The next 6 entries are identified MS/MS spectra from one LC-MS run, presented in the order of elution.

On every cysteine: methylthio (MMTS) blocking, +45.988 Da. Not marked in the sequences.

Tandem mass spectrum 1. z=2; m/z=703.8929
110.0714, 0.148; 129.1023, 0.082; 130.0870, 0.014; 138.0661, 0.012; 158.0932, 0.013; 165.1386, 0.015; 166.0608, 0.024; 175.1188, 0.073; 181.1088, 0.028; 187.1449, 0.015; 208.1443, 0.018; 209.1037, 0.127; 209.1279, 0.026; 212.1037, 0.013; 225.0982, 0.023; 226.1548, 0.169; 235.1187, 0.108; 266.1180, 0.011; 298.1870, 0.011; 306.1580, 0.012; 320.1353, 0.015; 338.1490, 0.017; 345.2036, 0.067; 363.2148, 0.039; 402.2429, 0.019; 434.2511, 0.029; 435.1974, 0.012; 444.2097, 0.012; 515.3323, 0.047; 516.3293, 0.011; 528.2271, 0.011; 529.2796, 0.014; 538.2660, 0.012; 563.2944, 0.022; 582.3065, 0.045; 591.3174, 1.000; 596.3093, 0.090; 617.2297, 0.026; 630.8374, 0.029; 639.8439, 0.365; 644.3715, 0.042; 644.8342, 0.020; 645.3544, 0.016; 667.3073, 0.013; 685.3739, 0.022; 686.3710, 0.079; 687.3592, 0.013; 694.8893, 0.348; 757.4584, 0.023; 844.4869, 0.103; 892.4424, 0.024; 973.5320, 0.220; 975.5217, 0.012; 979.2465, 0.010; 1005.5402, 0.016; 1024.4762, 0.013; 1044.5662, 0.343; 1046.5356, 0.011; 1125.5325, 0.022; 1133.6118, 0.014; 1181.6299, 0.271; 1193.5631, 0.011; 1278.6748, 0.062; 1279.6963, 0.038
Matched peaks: 110.07 immonium H; 158.09 y1-NH3; 175.12 y1; 181.11 int HA-CO; 208.14 b2-H2O; 209.10 int HA; 209.13 b2-NH3; 226.15 b2; 235.12 int PH; 306.16 int PHA; 320.14 int HAE-H2O; 338.15 int HAE; 345.20 b3-H2O; 363.21 b3; 402.24 y3; 434.25 b4; 435.20 int PHAE; 515.33 y4; 563.29 b5; 582.31 y10-H2O 2+; 591.32 y10 2+; 630.84 y11-H2O 2+; 639.84 y11 2+; 644.37 y5; 694.89 precursor-H2O 2+; 757.46 y6; 844.49 y7; 892.44 b8; 973.53 y8; 1005.54 b9; 1044.57 y9; 1181.63 y10; 1278.67 y11
ID: KPHAESLELQVR
Reliability: very strong, 99%
Intensity explained: 85%
Source protein: Extended synaptotagmin-1 (Esyt1, Q9Z1X1)
Position in protein: 844-855

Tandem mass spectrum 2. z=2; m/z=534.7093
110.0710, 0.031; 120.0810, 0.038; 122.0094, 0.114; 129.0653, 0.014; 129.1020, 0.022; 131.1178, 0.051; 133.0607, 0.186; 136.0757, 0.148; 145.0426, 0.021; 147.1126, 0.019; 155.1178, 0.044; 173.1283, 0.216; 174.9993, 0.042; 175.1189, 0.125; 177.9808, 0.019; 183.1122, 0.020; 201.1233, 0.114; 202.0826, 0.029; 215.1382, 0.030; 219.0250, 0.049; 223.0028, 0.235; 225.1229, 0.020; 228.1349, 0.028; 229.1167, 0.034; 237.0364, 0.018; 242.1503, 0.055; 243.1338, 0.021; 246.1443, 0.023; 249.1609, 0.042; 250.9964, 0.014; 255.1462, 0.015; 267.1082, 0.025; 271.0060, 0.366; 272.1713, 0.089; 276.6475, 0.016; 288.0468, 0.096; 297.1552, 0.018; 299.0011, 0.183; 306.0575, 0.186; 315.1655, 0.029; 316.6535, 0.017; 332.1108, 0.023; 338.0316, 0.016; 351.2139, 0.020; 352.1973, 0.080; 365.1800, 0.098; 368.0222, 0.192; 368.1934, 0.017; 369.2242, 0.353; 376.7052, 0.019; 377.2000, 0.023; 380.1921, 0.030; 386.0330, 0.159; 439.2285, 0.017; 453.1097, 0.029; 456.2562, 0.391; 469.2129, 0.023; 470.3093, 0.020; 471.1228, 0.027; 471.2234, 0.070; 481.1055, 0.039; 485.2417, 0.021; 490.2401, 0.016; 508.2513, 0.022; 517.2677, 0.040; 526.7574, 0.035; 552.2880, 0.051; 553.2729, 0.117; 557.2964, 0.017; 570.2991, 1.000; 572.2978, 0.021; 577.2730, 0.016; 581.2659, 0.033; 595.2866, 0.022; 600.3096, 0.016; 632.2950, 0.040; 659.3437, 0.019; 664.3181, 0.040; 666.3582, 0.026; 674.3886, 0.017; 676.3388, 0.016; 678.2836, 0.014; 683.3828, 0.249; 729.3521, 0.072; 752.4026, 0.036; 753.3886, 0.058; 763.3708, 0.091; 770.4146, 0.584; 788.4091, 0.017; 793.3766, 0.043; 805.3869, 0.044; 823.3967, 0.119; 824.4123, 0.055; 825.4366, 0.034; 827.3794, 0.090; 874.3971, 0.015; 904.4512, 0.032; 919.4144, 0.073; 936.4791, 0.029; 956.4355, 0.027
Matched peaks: 122.01 a1; 173.13 int SI-CO; 175.12 y1; 183.11 int SI-H2O; 201.12 int SI; 202.08 int NS; 219.03 int CS-H2O; 228.13 int IN; 237.04 int CS; 255.15 y2-NH3; 271.01 a2; 272.17 y2; 276.65 y5-H2O 2+; 297.16 int SIN-H2O; 299.00 b2; 315.17 int SIN; 351.21 y3-H2O; 352.20 y3-NH3; 368.02 b3-H2O; 369.22 y3; 376.71 y7-H2O 2+; 377.20 y7-NH3 2+; 386.03 b3; 439.23 y4-NH3; 456.26 y4; 481.11 b4-H2O; 552.29 y5-H2O; 553.27 y5-NH3; 570.30 y5; 666.36 y6-NH3; 683.38 y6; 752.40 y7-H2O; 753.39 y7-NH3; 770.41 y7; 919.41 y8
ID: CCSINSPPR
Reliability: very strong, 99%
Intensity explained: 63%
Source protein: Vitamin D-binding protein (Gc, P04276)
Position in protein: 452-460

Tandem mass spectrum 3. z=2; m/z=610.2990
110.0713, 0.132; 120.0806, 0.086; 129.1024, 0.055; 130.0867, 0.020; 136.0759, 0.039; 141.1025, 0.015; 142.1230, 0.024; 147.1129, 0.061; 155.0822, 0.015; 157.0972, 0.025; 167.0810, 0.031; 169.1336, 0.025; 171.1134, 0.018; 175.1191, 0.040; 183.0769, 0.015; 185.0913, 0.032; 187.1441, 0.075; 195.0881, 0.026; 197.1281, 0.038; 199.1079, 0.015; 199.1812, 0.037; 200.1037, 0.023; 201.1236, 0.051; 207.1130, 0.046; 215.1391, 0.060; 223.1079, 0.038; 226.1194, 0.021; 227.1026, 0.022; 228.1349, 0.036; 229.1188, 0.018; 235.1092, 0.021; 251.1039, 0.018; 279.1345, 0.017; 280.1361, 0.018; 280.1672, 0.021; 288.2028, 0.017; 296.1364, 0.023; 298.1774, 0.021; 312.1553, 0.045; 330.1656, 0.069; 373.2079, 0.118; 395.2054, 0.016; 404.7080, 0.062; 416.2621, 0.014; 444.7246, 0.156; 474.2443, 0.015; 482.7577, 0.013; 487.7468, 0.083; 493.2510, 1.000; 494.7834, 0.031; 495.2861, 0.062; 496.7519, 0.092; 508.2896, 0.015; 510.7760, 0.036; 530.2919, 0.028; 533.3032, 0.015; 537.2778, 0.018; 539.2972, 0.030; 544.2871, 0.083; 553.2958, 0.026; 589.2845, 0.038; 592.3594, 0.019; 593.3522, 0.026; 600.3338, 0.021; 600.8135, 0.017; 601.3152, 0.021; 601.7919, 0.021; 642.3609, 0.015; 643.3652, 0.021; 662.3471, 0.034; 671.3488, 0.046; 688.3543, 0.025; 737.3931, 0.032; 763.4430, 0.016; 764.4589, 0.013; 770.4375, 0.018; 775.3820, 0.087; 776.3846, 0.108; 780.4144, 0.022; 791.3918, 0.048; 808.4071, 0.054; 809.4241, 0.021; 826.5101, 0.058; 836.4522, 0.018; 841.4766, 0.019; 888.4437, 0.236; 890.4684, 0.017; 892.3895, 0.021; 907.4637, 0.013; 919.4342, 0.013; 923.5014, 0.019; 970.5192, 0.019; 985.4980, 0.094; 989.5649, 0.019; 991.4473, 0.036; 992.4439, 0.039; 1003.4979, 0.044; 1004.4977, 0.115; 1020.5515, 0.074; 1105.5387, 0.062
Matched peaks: 120.08 immonium F; 175.12 y1; 207.11 a2; 235.11 b2; 444.72 y8 2+; 493.25 y9 2+; 533.30 y5; 601.79 precursor-NH3 2+; 662.35 y6; 791.39 y7; 888.44 y8; 985.50 y9
ID: FSPPEETGLSR
Reliability: strong, 90%
Intensity explained: 36%
Likely interfering peptide: AQPSVSLGAAYR, 2+, precursor 610.33. Ions: 200.10 b2; 537.28 y5; 737.39 y7; 923.50 y9; 1020.55 y10

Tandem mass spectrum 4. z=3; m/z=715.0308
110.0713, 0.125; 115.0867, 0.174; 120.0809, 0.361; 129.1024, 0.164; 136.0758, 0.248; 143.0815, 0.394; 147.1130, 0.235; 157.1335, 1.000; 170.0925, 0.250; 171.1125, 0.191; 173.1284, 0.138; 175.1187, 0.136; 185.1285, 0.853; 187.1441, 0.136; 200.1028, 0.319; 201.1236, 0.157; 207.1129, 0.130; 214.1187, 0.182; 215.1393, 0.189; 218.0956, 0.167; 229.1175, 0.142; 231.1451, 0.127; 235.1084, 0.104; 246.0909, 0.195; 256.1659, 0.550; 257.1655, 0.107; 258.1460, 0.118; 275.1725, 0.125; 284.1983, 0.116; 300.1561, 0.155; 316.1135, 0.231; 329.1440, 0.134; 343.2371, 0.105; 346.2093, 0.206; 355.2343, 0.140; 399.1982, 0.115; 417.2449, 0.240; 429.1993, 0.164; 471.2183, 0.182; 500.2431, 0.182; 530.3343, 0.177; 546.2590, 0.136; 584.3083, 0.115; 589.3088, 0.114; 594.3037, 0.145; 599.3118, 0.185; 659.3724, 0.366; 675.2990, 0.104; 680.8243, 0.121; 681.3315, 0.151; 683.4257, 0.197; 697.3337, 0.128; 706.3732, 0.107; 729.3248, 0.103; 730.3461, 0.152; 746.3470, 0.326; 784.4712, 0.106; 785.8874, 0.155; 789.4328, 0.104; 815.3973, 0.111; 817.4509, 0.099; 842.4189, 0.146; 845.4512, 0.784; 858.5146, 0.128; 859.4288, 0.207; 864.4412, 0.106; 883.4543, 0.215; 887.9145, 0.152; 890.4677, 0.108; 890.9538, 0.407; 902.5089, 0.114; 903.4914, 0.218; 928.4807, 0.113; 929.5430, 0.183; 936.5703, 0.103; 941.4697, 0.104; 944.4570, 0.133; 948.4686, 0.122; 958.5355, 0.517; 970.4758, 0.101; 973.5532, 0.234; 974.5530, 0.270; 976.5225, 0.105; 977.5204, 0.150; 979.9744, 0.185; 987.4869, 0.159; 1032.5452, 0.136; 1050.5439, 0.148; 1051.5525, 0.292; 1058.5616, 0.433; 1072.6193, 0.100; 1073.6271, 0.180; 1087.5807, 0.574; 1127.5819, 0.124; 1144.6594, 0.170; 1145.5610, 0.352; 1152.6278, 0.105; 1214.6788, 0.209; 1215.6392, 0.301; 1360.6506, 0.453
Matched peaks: 110.07 immonium H; 120.08 immonium F; 129.10 y1-H2O; 147.11 y1; 157.13 a2; 185.13 b2; 200.10 y3 2+; 256.17 b3; 258.15 int AVS; 300.16 int ALD; 316.11 int DEA; 399.20 y3; 429.20 int ALDE; 680.82 y12 2+; 681.33 y12 2+ M+1; 729.32 y6-NH3; 746.35 y6; 859.43 y7; 887.91 y16 2+; 941.47 b18 2+; 944.46 y17 2+; 979.97 y18 2+; 987.49 y8; 1145.56 y10; 1360.65 y12
ID: ALALDEAVSQSAQIAEFHDK
Reliability: very strong, 99%
Intensity explained: 33%
Source protein: Microtubule-actin cross-linking factor 1 (Macf1, D3ZHV2)
Position in protein: 3922-3941

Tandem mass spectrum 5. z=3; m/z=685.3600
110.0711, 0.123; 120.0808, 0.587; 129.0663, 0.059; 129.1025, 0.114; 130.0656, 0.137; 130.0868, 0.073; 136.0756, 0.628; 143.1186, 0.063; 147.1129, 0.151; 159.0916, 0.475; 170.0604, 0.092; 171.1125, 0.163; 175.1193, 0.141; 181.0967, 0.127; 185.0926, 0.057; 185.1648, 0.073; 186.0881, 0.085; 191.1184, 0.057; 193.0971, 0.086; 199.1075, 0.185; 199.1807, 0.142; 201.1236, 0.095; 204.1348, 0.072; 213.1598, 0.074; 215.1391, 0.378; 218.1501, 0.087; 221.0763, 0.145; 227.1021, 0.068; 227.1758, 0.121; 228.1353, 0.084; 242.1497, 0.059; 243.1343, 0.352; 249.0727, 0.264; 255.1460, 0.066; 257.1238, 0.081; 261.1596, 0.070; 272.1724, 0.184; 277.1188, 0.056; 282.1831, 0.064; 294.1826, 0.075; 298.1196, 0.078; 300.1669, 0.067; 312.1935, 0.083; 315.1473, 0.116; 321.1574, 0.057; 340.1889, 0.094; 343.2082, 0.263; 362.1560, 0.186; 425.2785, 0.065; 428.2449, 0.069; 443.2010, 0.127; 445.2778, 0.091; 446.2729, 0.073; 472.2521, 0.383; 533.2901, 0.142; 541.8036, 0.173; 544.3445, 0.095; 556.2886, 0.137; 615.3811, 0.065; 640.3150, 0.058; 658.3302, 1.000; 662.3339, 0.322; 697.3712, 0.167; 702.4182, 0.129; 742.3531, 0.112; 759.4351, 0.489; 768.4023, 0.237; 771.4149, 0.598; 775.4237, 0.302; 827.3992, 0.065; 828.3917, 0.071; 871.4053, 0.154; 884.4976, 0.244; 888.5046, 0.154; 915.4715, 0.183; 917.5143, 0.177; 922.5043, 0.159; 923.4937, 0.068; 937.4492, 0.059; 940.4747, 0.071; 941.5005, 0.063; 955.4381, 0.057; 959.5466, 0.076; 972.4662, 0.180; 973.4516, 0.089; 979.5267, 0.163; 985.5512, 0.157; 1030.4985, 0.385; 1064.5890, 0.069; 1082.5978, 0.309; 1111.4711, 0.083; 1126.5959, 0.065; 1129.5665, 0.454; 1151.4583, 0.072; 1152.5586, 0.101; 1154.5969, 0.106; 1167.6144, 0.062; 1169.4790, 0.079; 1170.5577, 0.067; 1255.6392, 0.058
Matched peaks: 159.09 immonium W; 175.12 y1; 255.15 y2-NH3; 272.17 y2; 294.18 int PTI-H2O; 298.12 b2-NH3; 312.19 int PTI; 315.15 b2; 321.16 y5-NH3 2+; 343.21 y3; 425.28 int PTIL; 443.20 b3; 472.25 y4; 533.29 y9-NH3 2+; 541.80 y9 2+; 556.29 b4; 640.32 y5-H2O; 658.33 y5; 771.41 y6; 871.41 b6; 884.50 y7; 955.44 b7-NH3; 972.47 b7; 985.55 y8; 1064.59 y9-H2O; 1082.60 y9; 1152.56 b9-H2O; 1170.56 b9
ID: WQQLWETPTILWEAPR
Reliability: very strong, 99%
Intensity explained: 35%
Source protein: Lipase maturation factor 2 (Lmf2, A1L1J9)
Position in protein: 54-69
Likely interfering peptide: LEVDFAFEVFR, 2+, precursor 686.35. Ions: 243.13 b2; 697.37 y5; 768.40 y6; 915.47 y7; 1030.50 y8; 1129.57 y9

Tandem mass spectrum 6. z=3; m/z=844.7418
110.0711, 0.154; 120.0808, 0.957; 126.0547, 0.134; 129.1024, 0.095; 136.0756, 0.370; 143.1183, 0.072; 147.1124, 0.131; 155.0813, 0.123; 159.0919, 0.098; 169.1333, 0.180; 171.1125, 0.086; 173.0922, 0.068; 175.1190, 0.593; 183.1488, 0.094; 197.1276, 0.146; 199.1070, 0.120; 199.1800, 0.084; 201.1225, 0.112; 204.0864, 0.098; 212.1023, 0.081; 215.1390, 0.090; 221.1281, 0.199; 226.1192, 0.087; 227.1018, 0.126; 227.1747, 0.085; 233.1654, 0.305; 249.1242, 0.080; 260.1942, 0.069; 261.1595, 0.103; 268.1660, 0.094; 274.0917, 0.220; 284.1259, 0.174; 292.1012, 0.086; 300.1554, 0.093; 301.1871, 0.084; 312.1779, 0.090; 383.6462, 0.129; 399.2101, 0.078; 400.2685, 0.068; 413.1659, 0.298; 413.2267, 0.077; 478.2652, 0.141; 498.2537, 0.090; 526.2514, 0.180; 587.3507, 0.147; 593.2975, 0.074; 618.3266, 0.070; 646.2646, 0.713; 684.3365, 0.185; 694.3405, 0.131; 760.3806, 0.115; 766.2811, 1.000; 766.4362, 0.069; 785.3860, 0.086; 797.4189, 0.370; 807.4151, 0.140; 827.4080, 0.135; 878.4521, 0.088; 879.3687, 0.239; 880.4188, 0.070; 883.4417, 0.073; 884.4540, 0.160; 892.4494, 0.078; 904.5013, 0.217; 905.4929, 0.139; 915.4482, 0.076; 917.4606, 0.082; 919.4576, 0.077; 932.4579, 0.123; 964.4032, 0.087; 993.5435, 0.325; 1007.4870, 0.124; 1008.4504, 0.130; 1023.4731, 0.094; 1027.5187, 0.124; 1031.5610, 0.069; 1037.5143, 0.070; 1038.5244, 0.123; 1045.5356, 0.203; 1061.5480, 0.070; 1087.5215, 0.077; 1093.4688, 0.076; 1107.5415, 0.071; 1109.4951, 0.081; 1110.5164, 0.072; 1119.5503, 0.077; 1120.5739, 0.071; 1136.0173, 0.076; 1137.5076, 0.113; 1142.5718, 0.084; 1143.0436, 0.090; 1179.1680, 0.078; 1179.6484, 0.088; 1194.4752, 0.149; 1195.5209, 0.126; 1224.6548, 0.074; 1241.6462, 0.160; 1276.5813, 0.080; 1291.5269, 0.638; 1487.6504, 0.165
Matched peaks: 120.08 immonium F; 175.12 y1; 221.13 a2; 249.12 b2; 284.13 int PGE; 383.65 y6 2+; 413.17 int PGEE; 526.25 int PGEEL; 646.26 y11 2+; 684.34 int PPDLNF; 766.28 y6; 785.39 b7; 879.37 y7; 932.46 b8; 1027.52 b9-H2O; 1045.54 b9; 1142.57 b10; 1194.48 y10; 1241.65 b11; 1291.53 y11; 1487.65 y13
ID: TFPPDLNFLPVPGEELPEECSR
Reliability: strong, 90%
Intensity explained: 42%

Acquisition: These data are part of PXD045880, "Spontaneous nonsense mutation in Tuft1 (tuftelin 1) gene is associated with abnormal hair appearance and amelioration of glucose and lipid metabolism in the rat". Organism(s): Rattus norvegicus. Sample conditions: strain: BXH6 recombinant inbred; material: liver; genotype: Tuft1 nonsense mutant. Protein cleavage by trypsin. These are HCD spectra acquired on Orbitrap Exploris 480.